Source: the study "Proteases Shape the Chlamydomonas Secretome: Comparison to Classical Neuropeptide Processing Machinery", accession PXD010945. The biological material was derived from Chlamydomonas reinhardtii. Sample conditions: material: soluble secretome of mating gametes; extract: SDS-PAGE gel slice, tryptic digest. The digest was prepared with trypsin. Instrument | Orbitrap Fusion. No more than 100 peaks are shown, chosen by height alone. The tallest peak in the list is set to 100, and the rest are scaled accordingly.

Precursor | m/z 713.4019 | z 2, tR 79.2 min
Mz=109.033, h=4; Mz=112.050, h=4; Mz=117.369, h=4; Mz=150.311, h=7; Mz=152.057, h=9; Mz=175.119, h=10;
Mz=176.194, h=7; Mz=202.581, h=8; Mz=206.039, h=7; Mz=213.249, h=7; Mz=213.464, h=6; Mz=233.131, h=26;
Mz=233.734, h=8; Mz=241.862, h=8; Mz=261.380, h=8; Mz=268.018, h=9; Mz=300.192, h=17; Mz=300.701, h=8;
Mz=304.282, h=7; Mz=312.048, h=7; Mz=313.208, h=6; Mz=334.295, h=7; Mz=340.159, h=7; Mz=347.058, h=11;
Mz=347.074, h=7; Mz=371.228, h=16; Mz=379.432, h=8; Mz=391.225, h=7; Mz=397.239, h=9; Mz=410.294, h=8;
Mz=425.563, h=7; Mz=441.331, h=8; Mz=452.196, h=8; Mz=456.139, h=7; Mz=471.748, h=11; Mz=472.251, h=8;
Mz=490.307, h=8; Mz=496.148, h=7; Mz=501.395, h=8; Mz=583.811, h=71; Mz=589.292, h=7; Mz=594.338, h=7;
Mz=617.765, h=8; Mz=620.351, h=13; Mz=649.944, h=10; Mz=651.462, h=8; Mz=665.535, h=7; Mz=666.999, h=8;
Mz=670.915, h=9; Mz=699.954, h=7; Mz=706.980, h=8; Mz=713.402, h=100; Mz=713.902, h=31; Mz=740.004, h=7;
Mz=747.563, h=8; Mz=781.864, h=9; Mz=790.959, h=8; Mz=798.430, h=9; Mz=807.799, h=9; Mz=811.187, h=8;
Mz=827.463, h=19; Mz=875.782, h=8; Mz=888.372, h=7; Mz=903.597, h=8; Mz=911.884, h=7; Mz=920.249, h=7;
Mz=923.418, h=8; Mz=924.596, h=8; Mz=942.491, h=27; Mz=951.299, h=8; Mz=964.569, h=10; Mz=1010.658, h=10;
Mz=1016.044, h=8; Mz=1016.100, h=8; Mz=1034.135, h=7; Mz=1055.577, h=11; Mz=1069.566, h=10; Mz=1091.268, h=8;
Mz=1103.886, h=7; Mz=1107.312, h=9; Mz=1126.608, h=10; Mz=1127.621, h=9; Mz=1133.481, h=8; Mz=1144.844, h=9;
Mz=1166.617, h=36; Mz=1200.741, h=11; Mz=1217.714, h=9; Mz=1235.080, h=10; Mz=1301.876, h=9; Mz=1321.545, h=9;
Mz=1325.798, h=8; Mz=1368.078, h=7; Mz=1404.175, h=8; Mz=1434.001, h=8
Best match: SVLAIHNIAFQGR (probable)
Intensity explained: 25%
Bonds covered: 5 of 12
Order not shown by the fragments: S1-V2, H6-G12
What each peak is:
ion	m/z
y1 +R	175.119
y8	942.491
y8^2	471.748
y9 +I	1055.577
y10 +A	1126.608
y11^2 +L	620.351
b3 +SVL	300.192
b4 +A	371.228
precursor^2	713.402
y8^2+i	472.251
precursor^2+i	713.902
y10+i	1127.621